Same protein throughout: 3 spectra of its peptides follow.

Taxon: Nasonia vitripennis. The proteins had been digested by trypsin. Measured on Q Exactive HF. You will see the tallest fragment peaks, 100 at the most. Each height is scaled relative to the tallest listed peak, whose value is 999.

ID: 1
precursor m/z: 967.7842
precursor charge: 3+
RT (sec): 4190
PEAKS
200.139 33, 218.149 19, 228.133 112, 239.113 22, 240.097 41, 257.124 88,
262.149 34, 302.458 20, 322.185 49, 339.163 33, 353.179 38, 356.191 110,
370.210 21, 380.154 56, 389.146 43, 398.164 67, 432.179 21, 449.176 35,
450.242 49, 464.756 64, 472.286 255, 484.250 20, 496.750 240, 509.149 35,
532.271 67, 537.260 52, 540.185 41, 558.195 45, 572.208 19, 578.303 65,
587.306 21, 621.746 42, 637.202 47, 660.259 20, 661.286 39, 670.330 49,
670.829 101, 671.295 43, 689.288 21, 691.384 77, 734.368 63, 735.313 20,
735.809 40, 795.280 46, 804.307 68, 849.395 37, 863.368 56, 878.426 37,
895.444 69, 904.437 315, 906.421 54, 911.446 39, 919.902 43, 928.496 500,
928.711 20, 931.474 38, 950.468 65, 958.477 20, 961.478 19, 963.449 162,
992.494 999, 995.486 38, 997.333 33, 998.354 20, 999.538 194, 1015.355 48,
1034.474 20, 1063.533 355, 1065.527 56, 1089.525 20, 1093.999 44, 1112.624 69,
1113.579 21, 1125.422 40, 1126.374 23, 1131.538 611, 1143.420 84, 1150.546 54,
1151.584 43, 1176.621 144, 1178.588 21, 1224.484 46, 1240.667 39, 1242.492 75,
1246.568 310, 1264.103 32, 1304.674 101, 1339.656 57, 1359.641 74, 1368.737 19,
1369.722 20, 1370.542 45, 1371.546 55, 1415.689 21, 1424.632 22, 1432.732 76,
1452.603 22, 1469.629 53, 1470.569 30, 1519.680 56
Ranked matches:
#1 C[Carbamidomethyl]STC[Carbamidomethyl]QGTGYQVQVQQLAPGM[Oxidation]IQQFR, firm
Explained peaks:
322.185 y2
356.191 int(QVQ)
370.210 int(QQL)
450.242 y3
464.756 y8-CH4SO++
484.250 int(QVQQ)
496.750 y8++
509.149 b4
532.271 y9++
578.303 y4
637.202 b5
691.384 y5
795.280 b7
878.426 y7-NH3
895.444 y7
928.496 y8-CH4SO
992.494 y8
997.333 b9-H2O
999.538 y9-CH4SO
1015.355 b9
1063.533 y9
1112.624 y10-CH4SO
1125.422 b10-H2O
1126.374 b10-NH3
1143.420 b10
1176.621 y10
1224.484 b11-H2O
1242.492 b11
1304.674 y11
1368.737 y12-CH4SO
1370.542 b12
1371.546 b12 isotope
1415.689 y12-NH3
1432.732 y12
1452.603 b13-NH3
1469.629 b13

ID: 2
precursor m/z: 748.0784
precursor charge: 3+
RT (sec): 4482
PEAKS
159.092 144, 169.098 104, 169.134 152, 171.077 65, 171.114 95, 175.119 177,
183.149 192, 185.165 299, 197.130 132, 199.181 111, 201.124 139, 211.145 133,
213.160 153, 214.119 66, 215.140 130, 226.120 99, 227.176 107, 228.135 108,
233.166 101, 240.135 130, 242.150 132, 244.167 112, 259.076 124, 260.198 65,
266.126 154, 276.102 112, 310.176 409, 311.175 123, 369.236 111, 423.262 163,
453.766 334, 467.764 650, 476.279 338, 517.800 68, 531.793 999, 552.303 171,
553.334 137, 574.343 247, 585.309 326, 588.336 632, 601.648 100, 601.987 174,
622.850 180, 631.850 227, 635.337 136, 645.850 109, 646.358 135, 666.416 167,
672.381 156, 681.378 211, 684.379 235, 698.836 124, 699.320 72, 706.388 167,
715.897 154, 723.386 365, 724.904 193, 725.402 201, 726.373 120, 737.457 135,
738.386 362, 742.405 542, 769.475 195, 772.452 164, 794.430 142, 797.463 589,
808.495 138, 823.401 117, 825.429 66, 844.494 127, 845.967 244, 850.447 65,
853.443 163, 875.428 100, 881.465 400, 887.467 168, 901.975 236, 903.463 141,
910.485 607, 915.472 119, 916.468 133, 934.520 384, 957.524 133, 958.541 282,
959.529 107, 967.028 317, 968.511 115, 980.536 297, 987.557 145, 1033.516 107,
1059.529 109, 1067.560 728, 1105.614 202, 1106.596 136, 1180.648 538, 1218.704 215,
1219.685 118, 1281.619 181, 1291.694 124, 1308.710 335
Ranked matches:
#1 RKGQDVIHQLSVSLEELYK, firm
Explained peaks:
185.165 int(VI-CO)
201.124 int(LS)
213.160 int(VI)
242.150 int(QL)
266.126 int(HQ)
310.176 y2
423.262 y3
467.764 b8++
531.793 b9++
552.303 y4
585.309 b5
588.336 b10++
622.850 b11-H2O++
631.850 b11++
645.850 y11-H2O++
646.358 y11-H2O++ isotope
672.381 b12-H2O++
681.378 b12++
684.379 b6
715.897 b13-H2O++
723.386 y12++
724.904 b13++
725.402 b13++ isotope
742.405 prec-NH3+++
794.430 y6
797.463 b7
845.967 b15++
881.465 y7
901.975 b16-NH3++
910.485 b16++
934.520 b8
967.028 b17++
980.536 y8
1067.560 y9
1180.648 y10
1291.694 y11-NH3
1308.710 y11

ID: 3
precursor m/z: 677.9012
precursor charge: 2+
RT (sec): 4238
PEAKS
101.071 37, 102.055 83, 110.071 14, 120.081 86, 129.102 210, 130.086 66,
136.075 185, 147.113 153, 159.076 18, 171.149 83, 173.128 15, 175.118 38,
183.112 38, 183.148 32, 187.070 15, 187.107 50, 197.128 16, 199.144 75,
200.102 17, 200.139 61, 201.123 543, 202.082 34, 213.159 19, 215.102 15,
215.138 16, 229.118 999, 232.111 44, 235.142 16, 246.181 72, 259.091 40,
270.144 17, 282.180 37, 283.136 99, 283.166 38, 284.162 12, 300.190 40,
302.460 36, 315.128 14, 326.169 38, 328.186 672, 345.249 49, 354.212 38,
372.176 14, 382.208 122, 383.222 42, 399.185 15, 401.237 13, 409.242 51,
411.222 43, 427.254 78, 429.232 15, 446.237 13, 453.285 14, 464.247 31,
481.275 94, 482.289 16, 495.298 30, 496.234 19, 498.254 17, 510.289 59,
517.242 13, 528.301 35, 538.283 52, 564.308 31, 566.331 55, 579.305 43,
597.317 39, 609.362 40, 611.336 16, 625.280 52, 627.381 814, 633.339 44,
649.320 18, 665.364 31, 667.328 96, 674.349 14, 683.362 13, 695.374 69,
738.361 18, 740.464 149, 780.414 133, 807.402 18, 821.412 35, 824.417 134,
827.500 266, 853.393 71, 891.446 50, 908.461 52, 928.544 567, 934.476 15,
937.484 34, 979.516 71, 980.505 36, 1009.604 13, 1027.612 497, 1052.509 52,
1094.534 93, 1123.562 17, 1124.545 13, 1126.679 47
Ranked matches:
#1 DLVVTSLPGQVVK, firm
Explained peaks:
101.071 imm. Q
129.102 y1-H2O
130.086 y1-NH3
147.113 y1
171.149 int(VV-CO)
199.144 int(VV)
201.123 a2
213.159 int(LV)
229.118 b2
246.181 y2
300.190 a3
328.186 b3
345.249 y3
382.208 int(PGQV)
401.237 int(VTSL)
409.242 b4-H2O
427.254 b4
481.275 int(PGQVV)
510.289 b5-H2O
528.301 b5
597.317 b6-H2O
627.381 y6
740.464 y7
827.500 y8
928.544 y9
1009.604 y10-H2O
1027.612 y10
1126.679 y11

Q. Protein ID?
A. Uncharacterized protein (A0A7M7T8T3).

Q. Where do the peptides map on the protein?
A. RKGQDVIHQLSVSLEELYK (104-122), CSTCQGTGYQVQVQQLAPGMIQQFR (152-176), DLVVTSLPGQVVK (286-298).

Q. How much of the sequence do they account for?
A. They account for 57 of the protein's 396 residues (14%).